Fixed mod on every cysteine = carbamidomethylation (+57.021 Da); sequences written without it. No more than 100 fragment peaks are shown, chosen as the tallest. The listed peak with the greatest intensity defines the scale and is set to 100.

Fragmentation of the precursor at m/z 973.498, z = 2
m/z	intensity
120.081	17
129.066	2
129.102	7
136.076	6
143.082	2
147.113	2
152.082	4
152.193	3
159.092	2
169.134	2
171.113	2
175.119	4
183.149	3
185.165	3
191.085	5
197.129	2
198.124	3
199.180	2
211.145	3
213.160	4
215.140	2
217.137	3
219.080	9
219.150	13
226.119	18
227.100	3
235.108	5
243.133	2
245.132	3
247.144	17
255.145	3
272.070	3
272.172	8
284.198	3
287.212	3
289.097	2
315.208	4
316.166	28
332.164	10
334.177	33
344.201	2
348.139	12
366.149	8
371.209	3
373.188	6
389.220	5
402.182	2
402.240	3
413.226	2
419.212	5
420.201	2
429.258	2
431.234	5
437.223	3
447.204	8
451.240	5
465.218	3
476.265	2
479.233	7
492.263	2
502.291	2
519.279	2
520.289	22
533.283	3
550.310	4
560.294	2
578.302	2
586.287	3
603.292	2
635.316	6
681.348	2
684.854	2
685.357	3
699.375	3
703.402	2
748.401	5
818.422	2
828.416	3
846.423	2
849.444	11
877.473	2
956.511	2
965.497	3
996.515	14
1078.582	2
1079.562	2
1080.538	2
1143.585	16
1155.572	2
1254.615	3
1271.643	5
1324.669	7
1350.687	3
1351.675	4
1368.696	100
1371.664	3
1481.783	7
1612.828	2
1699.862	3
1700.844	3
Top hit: unknown
Neutral mass: 1944.981 Da

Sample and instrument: Protease used: trypsin. Instrument used: Q Exactive HF. Fragmentation used: HCD.